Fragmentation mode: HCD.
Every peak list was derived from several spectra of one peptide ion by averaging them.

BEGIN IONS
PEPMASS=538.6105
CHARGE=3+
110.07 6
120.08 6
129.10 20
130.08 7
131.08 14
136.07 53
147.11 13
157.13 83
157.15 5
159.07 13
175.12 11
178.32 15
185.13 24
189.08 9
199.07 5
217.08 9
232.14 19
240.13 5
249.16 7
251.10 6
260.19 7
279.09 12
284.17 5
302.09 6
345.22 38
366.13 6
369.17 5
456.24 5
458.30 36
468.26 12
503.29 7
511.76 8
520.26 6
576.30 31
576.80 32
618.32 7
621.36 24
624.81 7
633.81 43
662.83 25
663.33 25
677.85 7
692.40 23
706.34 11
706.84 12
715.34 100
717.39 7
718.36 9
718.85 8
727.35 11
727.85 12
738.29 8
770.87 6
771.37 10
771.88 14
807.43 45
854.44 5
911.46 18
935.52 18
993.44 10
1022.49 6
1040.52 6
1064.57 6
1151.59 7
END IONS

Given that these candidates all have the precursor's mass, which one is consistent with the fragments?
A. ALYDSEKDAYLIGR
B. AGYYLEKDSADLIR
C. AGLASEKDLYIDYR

ALYDSEKDAYLIGR, labeled A.

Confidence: secure
Fragment assignments: Y immonium 136.07, a2 157.13, y1 175.12, b2 185.13, int. SE-CO 189.08, int. SE-H2O 199.07, int. SE 217.08, y2 232.14, int. YD-CO 251.10, int. YD 279.09, y3 345.22, int. YDS 366.13, y4 458.30, y8 2+ 468.26, y10 2+ 576.30, y10 2+ isotope 576.80, y5 621.36, y11-H2O 2+ 624.81, y11 2+ 633.81, y6 692.40, y12-H2O 2+ 706.34, y12-H2O 2+ isotope 706.84, y12 2+ 715.34, y13 2+ 771.88, y7 807.43, y8 935.52, b9 993.44, y9 1064.57, y10 1151.59